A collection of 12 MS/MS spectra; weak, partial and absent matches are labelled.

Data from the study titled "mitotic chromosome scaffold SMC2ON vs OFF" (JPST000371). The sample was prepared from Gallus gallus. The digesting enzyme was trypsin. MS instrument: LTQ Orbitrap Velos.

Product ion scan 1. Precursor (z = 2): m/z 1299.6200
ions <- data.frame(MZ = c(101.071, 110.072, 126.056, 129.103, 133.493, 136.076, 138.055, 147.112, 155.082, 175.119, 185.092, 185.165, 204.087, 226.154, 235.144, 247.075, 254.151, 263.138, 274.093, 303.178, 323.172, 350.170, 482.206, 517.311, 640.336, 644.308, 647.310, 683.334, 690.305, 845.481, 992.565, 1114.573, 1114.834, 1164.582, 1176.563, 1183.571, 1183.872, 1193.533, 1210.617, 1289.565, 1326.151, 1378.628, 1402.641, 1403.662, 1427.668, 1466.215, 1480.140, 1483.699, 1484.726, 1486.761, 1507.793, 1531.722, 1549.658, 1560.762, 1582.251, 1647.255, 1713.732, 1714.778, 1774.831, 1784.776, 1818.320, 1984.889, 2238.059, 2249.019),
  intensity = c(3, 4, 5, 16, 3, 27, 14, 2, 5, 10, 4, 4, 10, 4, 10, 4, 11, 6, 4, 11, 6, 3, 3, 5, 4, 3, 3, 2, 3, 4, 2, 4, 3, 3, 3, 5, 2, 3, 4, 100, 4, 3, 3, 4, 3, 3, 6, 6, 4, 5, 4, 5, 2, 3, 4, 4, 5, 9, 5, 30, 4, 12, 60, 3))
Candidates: {"MDLPGVSIADDGDTSMFSLQTIQR picked at isotope +1": "90%"}
Calculated mass: 2596.2149 Da | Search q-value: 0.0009
Fragment assignments:
Q immonium: 101.07
y1: 175.12
b2: 247.08
internal PGV: 254.15
y2: 303.18
y4: 517.31
y7: 845.48
y8: 992.57
y10: 1210.62
y13: 1483.70
y18: 1984.89
y21: 2238.06

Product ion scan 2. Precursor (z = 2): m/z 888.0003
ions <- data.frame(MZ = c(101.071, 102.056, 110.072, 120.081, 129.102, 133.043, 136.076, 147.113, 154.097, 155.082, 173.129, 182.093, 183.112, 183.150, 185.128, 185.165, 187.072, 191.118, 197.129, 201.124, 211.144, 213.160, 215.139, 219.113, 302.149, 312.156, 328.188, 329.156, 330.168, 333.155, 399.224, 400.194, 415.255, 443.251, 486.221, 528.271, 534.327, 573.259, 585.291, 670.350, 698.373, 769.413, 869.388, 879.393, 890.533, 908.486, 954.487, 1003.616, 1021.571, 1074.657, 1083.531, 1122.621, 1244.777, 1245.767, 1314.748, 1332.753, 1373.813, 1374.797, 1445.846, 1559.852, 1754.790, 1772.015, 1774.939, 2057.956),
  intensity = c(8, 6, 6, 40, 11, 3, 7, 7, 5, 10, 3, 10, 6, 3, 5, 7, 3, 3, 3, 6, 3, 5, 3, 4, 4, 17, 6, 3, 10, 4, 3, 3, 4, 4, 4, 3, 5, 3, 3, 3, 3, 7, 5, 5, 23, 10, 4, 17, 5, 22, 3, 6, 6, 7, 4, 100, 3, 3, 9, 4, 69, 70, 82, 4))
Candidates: {"LSEIPLTLHSASELVR[Label:13C(6)15N(4)]": "90%"}
Calculated mass: 1773.9864 Da | Precursor mass error: -0.2 ppm | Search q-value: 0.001
Fragment assignments:
E immonium: 102.06
H immonium: 110.07
a2: 173.13
b2-H2O: 183.11
y1: 185.13
b2: 201.12
b3-H2O: 312.16
b3: 330.17
a4: 415.26
b4: 443.25
y8: 908.49
y9: 1021.57
y10: 1122.62
y12-H2O: 1314.75
y12: 1332.75
y13: 1445.85

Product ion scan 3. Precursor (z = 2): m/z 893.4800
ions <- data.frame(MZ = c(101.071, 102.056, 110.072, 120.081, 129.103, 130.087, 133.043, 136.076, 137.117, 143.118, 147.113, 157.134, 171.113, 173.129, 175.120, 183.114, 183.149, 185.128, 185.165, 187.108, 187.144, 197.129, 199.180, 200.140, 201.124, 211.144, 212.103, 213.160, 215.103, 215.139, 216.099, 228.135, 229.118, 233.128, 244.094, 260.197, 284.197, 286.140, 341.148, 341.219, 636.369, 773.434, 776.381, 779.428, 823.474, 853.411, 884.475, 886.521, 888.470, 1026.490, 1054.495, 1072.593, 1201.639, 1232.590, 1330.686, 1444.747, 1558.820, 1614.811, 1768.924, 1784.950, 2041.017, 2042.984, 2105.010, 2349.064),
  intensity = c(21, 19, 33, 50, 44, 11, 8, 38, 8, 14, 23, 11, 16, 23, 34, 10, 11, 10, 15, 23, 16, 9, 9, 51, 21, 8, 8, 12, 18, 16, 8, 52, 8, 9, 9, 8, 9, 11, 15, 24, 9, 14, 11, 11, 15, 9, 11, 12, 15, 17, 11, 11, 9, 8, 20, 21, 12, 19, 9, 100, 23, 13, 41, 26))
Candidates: {"NLLNEESVLHFTQLK picked at isotope +1": "99%"}
Calculated mass: 1783.9468 Da | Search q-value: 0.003
Fragment assignments:
Q immonium: 101.07
E immonium: 102.06
H immonium: 110.07
F immonium: 120.08
y1-H2O: 129.10
y1-NH3: 130.09
y1: 147.11
a2: 200.14
b2: 228.14
y2: 260.20
b3: 341.22
y5: 636.37
y6: 773.43
y13++: 779.43
parent-NH3++: 884.48
y7: 886.52
y10: 1201.64
y11: 1330.69
y12: 1444.75
parent: 1784.95

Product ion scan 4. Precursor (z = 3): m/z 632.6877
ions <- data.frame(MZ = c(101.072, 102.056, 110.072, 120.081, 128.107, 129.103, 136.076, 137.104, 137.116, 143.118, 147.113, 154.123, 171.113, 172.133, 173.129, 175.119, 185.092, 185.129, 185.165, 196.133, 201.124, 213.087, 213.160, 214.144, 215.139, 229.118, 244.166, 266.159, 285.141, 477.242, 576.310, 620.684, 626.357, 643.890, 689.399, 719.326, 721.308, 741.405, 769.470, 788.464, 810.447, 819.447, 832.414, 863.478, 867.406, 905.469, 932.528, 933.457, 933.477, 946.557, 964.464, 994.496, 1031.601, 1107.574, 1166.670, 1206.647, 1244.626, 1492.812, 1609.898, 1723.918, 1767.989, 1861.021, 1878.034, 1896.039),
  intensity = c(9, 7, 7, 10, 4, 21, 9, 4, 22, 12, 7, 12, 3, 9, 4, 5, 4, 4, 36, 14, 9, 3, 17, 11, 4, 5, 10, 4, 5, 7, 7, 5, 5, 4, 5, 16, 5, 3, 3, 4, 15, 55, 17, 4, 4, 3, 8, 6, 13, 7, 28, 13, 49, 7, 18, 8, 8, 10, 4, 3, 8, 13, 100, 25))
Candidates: {"QTEK[Label:13C(6)15N(2)]DLNLK[Label:13C(6)15N(2)]DLQGLEK[Label:13C(6)15N(2)]": "70%", "none of these": "30%"}
Fragment assignments:
a1: 101.07
E immonium: 102.06
y1-H2O: 137.12
b2-NH3: 213.09
y2-H2O: 266.16
y11++: 643.89
b13-H2O++: 741.41
y7: 810.45
b8-NH3: 933.48
y8: 946.56
b15-H2O: 1723.92
y15: 1767.99
parent: 1896.04

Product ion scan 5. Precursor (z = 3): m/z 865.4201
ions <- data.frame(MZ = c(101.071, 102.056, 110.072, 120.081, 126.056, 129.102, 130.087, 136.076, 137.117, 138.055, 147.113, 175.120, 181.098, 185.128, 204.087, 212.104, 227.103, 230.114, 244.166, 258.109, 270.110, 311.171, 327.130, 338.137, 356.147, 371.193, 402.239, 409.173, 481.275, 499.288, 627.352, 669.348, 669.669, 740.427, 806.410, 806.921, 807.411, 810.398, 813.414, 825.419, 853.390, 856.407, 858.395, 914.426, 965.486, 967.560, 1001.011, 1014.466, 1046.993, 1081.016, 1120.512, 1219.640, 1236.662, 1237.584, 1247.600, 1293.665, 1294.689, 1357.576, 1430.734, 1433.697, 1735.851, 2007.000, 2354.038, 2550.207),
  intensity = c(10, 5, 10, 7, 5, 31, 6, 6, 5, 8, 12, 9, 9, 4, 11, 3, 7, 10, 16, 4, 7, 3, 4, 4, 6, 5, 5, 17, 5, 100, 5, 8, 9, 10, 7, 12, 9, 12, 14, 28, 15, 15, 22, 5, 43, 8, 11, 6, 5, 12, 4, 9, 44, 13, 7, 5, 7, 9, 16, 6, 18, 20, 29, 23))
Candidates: {"GKAEGEQSAPEESGPGDGGLLQPPSAK picked at isotope +1": "90%"}
Calculated mass: 2592.2304 Da | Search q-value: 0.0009
Fragment assignments:
Q immonium: 101.07
E immonium: 102.06
y1-H2O: 129.10
y1-NH3: 130.09
y1: 147.11
internal GPG: 212.10
internal AEG: 258.11
internal PGD: 270.11
internal GPGD: 327.13
internal PEE-H2O: 338.14
internal PEE: 356.15
y4: 402.24
y5-H2O: 481.28
y5: 499.29
y6: 627.35
y7: 740.43
b9: 858.40
y10: 967.56
y13-NH3: 1219.64
y13: 1236.66
y14: 1293.67
b14: 1357.58
y18: 1735.85

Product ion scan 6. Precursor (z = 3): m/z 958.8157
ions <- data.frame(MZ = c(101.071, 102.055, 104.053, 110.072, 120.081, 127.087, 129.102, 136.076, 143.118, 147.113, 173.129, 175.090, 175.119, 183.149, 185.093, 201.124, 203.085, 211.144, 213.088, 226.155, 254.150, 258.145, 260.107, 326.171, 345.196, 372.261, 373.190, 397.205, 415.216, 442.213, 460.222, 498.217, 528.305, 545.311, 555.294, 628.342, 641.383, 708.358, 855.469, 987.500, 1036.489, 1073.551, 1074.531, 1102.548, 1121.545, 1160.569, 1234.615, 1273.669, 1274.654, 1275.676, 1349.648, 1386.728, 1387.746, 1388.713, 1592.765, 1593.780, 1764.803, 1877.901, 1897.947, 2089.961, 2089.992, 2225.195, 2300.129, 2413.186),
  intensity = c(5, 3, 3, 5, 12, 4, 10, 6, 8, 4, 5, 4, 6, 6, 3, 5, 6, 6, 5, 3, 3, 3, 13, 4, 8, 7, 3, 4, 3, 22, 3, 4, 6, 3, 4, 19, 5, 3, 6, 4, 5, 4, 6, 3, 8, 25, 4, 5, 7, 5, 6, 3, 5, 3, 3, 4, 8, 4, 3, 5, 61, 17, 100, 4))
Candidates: {"AMGISIPLPDIGDSGVDLTDEFQEPKK picked at isotope +2": "99%"}
Calculated mass: 2871.4212 Da | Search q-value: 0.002
Fragment assignments:
Q immonium: 101.07
E immonium: 102.06
M immonium: 104.05
F immonium: 120.08
y1-H2O: 129.10
y1: 147.11
internal IS-CO: 173.13
a2: 175.09
internal IP-CO: 183.15
internal PD-CO: 185.09
internal IS: 201.12
b2: 203.09
internal IP: 211.14
internal PD: 213.09
internal PK: 226.16
internal GIS: 258.15
b3: 260.11
internal LPD: 326.17
a4: 345.20
y3: 372.26
b4: 373.19
b5-H2O: 442.21
b5: 460.22
internal PDIGD: 498.22
b6-H2O: 555.29
y19-H2O++: 1036.49
y9: 1121.55
y10: 1234.62
y11: 1349.65
y14: 1592.77
y14 13C: 1593.78
y16: 1764.80
y17: 1877.90
y19: 2089.99
y21: 2300.13
y22: 2413.19

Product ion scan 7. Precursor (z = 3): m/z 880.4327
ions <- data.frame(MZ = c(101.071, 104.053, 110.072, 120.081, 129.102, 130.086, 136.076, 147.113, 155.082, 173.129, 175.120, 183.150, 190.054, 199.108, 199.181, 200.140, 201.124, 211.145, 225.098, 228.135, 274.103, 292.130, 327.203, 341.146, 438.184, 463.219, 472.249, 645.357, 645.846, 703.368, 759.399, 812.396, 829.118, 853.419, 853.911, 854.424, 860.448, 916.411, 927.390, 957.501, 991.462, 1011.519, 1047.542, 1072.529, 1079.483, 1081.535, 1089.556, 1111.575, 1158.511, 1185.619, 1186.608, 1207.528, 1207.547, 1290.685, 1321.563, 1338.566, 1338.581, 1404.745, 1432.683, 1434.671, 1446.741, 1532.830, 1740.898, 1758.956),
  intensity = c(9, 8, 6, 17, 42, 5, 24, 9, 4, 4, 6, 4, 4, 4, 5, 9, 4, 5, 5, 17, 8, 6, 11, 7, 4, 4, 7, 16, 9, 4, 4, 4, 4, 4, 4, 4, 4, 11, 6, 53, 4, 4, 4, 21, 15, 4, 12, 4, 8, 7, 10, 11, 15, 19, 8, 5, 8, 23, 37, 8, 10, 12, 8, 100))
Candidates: {"TPYTPNNQYQMLLDPTNPTAGTAK picked at isotope +3": "99%"}
Calculated mass: 2635.2588 Da | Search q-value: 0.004
Fragment assignments:
Q immonium: 101.07
M immonium: 104.05
y1-H2O: 129.10
y1-NH3: 130.09
Y immonium: 136.08
y1: 147.11
b2: 199.11
y2-H2O: 200.14
y2-NH3: 201.12
b4: 463.22
y7: 645.36
y8: 759.40
y9: 860.45
b8: 916.41
y10: 957.50
y11: 1072.53
b9: 1079.48
y12: 1185.62
b10: 1207.55
b11-NH3: 1321.56
b11: 1338.58

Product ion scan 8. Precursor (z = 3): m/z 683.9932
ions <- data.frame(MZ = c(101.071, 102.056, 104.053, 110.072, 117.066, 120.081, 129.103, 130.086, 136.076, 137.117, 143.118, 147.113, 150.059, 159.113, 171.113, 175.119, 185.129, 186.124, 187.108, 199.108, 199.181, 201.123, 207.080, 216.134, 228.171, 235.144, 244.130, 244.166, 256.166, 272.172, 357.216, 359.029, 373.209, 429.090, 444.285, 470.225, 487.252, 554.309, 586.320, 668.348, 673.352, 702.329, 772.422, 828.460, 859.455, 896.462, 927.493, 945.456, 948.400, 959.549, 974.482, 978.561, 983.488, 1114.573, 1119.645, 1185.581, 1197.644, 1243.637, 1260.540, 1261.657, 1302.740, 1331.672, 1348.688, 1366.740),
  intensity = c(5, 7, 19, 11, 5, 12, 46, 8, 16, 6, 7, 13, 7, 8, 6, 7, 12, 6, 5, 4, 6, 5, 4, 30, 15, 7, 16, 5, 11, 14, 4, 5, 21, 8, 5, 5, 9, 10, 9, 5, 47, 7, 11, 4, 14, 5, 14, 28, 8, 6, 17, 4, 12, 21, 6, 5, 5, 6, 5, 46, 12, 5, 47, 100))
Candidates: {"[Carbamidomethyl]-SVLKEDTDMDSVSVNPEK": "70%", "none of these": "30%"}
Fragment assignments:
E immonium: 102.06
M immonium: 104.05
a1: 117.07
y1-H2O: 129.10
y1-NH3: 130.09
y1: 147.11
y3++: 187.11
a2: 216.13
b2: 244.13
b3: 357.22
y3: 373.21
y4-NH3: 470.23
y4: 487.25
y5: 586.32
y6: 673.35
y7: 772.42
y8: 859.46
b8: 945.46
y9: 974.48
b11-H2O: 1260.54

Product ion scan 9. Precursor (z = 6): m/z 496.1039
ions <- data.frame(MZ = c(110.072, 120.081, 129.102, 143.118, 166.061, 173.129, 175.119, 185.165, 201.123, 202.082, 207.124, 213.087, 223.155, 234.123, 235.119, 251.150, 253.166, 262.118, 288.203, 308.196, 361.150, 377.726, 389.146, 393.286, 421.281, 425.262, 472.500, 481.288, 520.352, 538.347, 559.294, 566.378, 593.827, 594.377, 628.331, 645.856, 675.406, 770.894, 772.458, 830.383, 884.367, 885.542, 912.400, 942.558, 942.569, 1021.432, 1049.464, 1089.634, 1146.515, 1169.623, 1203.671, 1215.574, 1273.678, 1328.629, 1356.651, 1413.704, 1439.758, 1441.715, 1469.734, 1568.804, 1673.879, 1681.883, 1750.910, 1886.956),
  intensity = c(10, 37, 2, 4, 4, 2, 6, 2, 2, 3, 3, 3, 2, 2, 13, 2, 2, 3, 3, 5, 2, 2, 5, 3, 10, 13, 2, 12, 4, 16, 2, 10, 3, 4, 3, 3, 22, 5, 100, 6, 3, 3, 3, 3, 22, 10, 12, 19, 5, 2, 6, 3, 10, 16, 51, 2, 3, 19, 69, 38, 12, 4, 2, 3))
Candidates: {"M[Oxidation]HE[Dehydrated]QQFLHPPLLVLSNFGLPHIHLR": "80%", "none of these": "20%"}
Fragment assignments:
H immonium: 110.07
F immonium: 120.08
internal LS-CO: 173.13
y1: 175.12
internal LS: 201.12
internal SN: 202.08
internal HP-CO: 207.12
internal LH-CO: 223.16
internal NF-CO: 234.12
internal HP: 235.12
internal LH: 251.15
internal NF: 262.12
y2: 288.20
internal PPL: 308.20
internal PPLL: 421.28
y3: 425.26
internal PPLLV: 520.35
y4: 538.35
y10-NH3++: 593.83
b16+++: 628.33
y11++: 645.86
y5: 675.41
y6: 772.46
y7: 885.54
b7: 912.40
y8: 942.56
b8: 1049.46
y9: 1089.63
b9: 1146.52
y10: 1203.67
y11-NH3: 1273.68
b11: 1356.65
b12: 1469.73
b13: 1568.80
b14: 1681.88
b15-H2O: 1750.91

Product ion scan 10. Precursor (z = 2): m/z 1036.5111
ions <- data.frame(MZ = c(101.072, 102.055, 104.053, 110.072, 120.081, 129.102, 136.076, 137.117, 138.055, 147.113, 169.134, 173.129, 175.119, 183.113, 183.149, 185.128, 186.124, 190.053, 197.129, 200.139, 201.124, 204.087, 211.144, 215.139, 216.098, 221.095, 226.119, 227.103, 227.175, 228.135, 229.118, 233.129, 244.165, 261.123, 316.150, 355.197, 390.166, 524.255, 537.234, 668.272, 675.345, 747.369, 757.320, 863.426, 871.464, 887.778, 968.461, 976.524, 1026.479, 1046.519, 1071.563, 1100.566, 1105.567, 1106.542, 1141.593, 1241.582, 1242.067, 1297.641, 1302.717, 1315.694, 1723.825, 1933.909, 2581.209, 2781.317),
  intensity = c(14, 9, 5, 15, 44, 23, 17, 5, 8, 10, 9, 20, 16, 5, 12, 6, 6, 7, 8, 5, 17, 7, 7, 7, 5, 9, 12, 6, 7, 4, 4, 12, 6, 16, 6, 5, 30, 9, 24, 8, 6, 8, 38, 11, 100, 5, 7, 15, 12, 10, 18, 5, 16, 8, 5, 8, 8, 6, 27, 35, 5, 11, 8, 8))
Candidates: {"TNGK[Label:13C(6)15N(2)]DPELLEPIPYEFMA": "90%"}
Calculated mass: 2071.0063 Da | Precursor mass error: +0.6 ppm | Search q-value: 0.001
Fragment assignments:
E immonium: 102.06
M immonium: 104.05
F immonium: 120.08
Y immonium: 136.08
b2: 216.10
y2: 221.10
internal PYE: 390.17
b5: 524.26
internal PYEF: 537.23
internal PYEFM: 668.27
internal PIPYEF: 747.37
y6: 757.32
b8: 863.43
b9: 976.52
b10: 1105.57
b12: 1315.69

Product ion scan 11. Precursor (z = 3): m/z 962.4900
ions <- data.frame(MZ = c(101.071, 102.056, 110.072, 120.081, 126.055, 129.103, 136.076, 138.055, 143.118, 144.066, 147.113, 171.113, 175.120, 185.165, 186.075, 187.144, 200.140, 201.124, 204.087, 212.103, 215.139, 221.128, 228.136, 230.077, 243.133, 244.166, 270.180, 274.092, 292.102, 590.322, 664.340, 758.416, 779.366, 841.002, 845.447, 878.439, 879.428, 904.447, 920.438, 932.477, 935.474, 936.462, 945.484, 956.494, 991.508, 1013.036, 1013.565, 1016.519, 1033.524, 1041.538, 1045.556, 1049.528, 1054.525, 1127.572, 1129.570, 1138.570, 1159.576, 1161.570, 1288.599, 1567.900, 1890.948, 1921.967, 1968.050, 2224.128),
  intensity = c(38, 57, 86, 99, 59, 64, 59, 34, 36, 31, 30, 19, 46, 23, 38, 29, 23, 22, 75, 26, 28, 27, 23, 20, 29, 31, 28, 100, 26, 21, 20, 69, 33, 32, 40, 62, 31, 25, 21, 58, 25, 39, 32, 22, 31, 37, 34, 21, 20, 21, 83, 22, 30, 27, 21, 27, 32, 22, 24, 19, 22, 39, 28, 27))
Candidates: {"M[Oxidation]SVPDLGPAVASLISSGPRTSSPATAKDR picked at isotope +1": "90%"}
Calculated mass: 2883.4760 Da | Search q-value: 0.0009
Fragment assignments:
y1: 175.12
y5: 590.32
y7: 758.42
y8: 845.45
y9: 932.48
parent-NH3+++: 956.49
y10: 1033.52
b11: 1054.53
b23: 2224.13

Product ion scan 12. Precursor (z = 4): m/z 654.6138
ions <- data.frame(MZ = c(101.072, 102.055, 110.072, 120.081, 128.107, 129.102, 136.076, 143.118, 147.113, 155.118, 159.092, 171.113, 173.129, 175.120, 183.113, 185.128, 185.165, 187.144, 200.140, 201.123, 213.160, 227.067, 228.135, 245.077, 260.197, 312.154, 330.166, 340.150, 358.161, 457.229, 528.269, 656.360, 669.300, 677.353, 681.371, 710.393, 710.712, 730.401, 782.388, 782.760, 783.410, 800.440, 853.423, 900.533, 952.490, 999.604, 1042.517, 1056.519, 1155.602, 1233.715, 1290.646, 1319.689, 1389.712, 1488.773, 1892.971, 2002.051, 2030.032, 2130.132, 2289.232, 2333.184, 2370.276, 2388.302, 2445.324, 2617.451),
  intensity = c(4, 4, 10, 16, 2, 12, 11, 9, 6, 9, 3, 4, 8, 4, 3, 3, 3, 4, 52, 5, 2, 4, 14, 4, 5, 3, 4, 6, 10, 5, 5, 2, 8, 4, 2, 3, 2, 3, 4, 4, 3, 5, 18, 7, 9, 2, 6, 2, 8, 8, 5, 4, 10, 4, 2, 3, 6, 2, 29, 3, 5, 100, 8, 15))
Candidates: {"[Carbamidomethyl]-GIVTEQGLREEIPHVLQYHVLK": "35%", "none of these": "65%"}
Fragment assignments:
Q immonium: 101.07
E immonium: 102.06
H immonium: 110.07
y1-H2O: 129.10
Y immonium: 136.08
internal GL-CO: 143.12
y1: 147.11
internal GL: 171.11
internal VT-CO: 173.13
internal VT-H2O: 183.11
internal IV-CO: 185.17
a2: 200.14
internal VT: 201.12
internal IV: 213.16
b2: 228.14
y2: 260.20
internal VTE-H2O: 312.15
internal VTE: 330.17
y7: 900.53
y8: 999.60
y10: 1233.72
y19: 2289.23
y20: 2388.30